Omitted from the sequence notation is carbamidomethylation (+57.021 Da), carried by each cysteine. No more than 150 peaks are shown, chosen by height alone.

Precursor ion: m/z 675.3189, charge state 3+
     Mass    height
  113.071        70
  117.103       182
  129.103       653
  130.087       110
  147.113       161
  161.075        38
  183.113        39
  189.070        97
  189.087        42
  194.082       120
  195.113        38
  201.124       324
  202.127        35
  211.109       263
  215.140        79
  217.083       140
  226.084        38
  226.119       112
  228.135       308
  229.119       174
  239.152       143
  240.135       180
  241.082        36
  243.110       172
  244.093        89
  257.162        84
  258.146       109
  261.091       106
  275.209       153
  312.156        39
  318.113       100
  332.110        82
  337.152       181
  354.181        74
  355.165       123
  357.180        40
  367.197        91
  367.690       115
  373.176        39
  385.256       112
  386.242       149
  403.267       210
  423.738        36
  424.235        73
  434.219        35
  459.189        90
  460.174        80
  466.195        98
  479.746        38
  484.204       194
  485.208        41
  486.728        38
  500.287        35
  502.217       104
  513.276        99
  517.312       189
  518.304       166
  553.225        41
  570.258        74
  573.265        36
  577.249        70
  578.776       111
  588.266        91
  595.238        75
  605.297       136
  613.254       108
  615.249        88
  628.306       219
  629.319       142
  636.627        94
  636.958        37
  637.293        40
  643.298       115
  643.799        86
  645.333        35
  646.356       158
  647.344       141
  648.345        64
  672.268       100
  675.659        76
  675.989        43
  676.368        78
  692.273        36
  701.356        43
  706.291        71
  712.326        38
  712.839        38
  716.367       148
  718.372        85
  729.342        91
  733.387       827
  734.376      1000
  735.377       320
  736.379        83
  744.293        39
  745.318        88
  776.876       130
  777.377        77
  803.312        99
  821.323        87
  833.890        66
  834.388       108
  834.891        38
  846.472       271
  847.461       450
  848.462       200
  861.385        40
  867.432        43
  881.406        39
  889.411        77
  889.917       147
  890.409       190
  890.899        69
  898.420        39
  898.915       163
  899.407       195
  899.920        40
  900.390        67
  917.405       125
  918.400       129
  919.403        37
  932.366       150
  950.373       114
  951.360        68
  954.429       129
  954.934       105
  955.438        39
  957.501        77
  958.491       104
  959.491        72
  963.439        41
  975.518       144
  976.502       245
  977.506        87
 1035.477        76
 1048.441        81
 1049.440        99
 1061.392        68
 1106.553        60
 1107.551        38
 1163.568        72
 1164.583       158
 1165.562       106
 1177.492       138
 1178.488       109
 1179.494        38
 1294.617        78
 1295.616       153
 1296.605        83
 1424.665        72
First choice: VQEDKEMGMEISEN(deam)QKK
Match confidence: 0.75
Alternative assignments: VQEDKEMGMEISENQKK with an M+1 precursor (0.20)
Protein: Spermatogenesis-associated protein 13 (SPATA13, Q96N96)
Taxon: Homo sapiens
Precursor neutral mass: 2022.935 Da
Annotated peaks, taking the likeliest candidate: 147.113 (y1 +K); 275.209 (y2 +K); 403.267 (y3 +Q); 518.304 (y4 +N(deam)); 647.344 (y5 +E); 734.376 (y6 +S); 367.690 (y6^2); 847.461 (y7 +I); 424.235 (y7^2); 976.502 (y8 +E); 1164.583 (y10 +GM); 1295.616 (y11 +M); 1424.665 (y12 +E); 712.839 (y12^2); 776.876 (y13^2 +K); 834.388 (y14^2 +D); 898.915 (y15^2 +E); 228.135 (b2 +VQ); 357.180 (b3 +E); 729.342 (b6 +DKE); 917.405 (b8 +MG); 1048.441 (b9 +M); 1177.492 (b10 +E); 129.103 (y1-H2O); 130.087 (y1-NH3); 385.256 (y3-H2O); 386.242 (y3-NH3); 500.287 (y4-H2O); 629.319 (y5-H2O); 716.367 (y6-H2O); 958.491 (y8-H2O); 479.746 (y8-H2O^2); 889.917 (y15-H2O^2); 890.409 (y15-NH3^2); 954.429 (y16-NH3^2); 211.109 (b2-NH3); 712.326 (b6-NH3); 900.390 (b8-NH3); 745.318 (b13-NH3^2); 889.411 (a8); 318.113 (EMG internal); 332.110 (SEN(deam) internal); 355.165 (EDK-H2O internal); 373.176 (EDK internal); 502.217 (EDKE internal); 648.345 (y5 M+1); 735.377 (y6 M+1); 736.379 (y6 M+2); 777.377 (y13^2 M+1); 834.891 (y14^2 M+1); 848.462 (y7 M+1); 954.934 (y16-NH3^2 M+1); 955.438 (y16-NH3^2 M+2); 959.491 (y8-H2O M+1); 977.506 (y8 M+1); 1049.440 (b9 M+1); 1178.488 (b10 M+1); 1179.494 (b10 M+2)

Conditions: Organism(s): Homo sapiens. The proteins were cleaved with trypsin. Fragmentation | HCD.